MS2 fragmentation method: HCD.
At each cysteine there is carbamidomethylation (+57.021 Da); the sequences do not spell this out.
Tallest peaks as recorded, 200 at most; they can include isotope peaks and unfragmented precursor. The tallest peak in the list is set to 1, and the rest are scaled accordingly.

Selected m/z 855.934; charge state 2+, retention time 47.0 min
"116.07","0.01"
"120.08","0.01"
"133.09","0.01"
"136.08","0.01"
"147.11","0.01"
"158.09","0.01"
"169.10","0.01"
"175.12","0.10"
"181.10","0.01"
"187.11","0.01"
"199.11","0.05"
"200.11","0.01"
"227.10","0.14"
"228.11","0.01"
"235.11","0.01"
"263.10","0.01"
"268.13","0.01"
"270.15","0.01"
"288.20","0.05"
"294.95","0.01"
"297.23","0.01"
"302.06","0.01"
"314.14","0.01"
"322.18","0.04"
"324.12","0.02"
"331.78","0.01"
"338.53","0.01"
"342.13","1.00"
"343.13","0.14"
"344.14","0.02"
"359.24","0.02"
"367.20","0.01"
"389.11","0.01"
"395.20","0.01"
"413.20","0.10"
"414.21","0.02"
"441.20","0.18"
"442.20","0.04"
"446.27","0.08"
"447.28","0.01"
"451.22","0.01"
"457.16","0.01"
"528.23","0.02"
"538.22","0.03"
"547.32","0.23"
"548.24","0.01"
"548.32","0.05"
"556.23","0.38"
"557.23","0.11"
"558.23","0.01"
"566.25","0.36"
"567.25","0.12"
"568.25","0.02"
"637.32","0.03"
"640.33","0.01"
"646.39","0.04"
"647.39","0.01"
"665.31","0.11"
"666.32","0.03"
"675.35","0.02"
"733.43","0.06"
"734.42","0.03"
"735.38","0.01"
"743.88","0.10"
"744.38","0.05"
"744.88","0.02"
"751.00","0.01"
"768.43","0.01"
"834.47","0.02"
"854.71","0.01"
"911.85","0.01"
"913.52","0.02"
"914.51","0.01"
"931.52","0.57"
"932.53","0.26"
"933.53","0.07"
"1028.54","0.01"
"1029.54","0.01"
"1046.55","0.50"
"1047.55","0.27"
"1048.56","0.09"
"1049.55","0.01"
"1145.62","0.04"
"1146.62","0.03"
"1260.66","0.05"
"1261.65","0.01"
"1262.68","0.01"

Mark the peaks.
175.12  y1
288.20  y2
359.24  y3
446.27  y4
547.32  y5
646.39  y6
733.43  y7
834.47  y8
931.52  y9
1046.55  y10
1145.62  y11
1260.66  y12
743.88  y14^2+
322.18  b3
451.22  b4
566.25  b5
665.31  b6
158.09  y1-NH3
913.52  y9-H2O
1028.54  y10-H2O
637.32  a6
169.10  SV-H2O internal
181.10  PT-H2O internal
187.11  SV internal
199.11  PT internal
227.10  PE internal
314.14  DPT internal
324.12  PED-H2O internal
342.13  PED internal
413.20  VDPT internal
441.20  PEDV internal
556.23  PEDVD internal
200.11  PT internal 13C
228.11  PE internal 13C
343.13  PED internal 13C
344.14  PED internal 13C2
414.21  VDPT internal 13C
442.20  PEDV internal 13C
447.28  y4 13C
548.32  y5 13C
557.23  PEDVD internal 13C
558.23  PEDVD internal 13C2
567.25  b5 13C
568.25  b5 13C2
647.39  y6 13C
666.32  b6 13C
744.38  y14^2+ 13C
932.53  y9 13C
933.53  y9 13C2
1029.54  y10-H2O 13C
1047.55  y10 13C
1048.56  y10 13C2
1146.62  y11 13C
1261.65  y12 13C

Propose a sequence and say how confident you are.
(-17.03)-QLPEDVDPTSVTSALR
Conf.: confident
Lower-ranked matches: none in contention

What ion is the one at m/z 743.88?
mz=743.88; ion=y14^2+; description=the last 14 residues (PEDVDPTSVTSALR), charge 2+

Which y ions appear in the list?
y1, y2, y3, y4, y5, y6, y7, y8, y9, y10, y11, y12 and y14.